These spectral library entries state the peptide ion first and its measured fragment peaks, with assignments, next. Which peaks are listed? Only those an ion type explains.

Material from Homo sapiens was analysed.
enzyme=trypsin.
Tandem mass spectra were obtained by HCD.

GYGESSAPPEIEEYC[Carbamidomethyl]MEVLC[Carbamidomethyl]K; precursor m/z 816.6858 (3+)
129.102[222] = y1-H2O
130.086[132] = y1-NH3
133.043[244] = imm C(cam)
136.076[999] = imm Y
147.112[254] = y1
193.097[347] = a2
221.093[129] = b2
278.115[98] = b3
289.135[69] = y2-H2O
290.117[57] = y2-NH3
307.143[431] = y2
324.157[268] = int PPE
350.138[52] = int YGE
360.162[58] = int MEV
420.230[330] = y3
421.123[96] = int C[Carbamidomethyl]ME
437.243[140] = int PPEI
519.297[215] = y4
566.279[196] = int PPEIE
598.270[52] = int PEIEE
630.336[52] = y5-H2O
634.252[148] = b7-H2O
648.343[160] = y5
652.260[116] = b7
695.330[208] = int PPEIEE
779.378[215] = y6
898.902[151] = y14²⁺
939.407[256] = y7
975.405[153] = b10
1088.492[83] = b11
1102.472[121] = y8
1346.566[54] = b13
1360.574[85] = y10
1699.736[53] = y13
Estimated confidence: 0.99

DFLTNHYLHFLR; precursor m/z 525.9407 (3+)
110.071[535] = imm H
120.081[842] = imm F
136.076[206] = imm Y
175.119[450] = y1
235.108[999] = a2
263.104[220] = b2
301.130[67] = int HY
353.159[155] = int TNH
435.273[138] = y3
493.272[164] = y7²⁺
516.224[60] = int TNHY
550.298[83] = y8²⁺
572.324[260] = y4
592.305[81] = y9-NH3²⁺
600.822[136] = y9²⁺
657.363[80] = y10²⁺
685.417[324] = y5
848.482[350] = y6
985.533[114] = y7
Estimated confidence: 0.99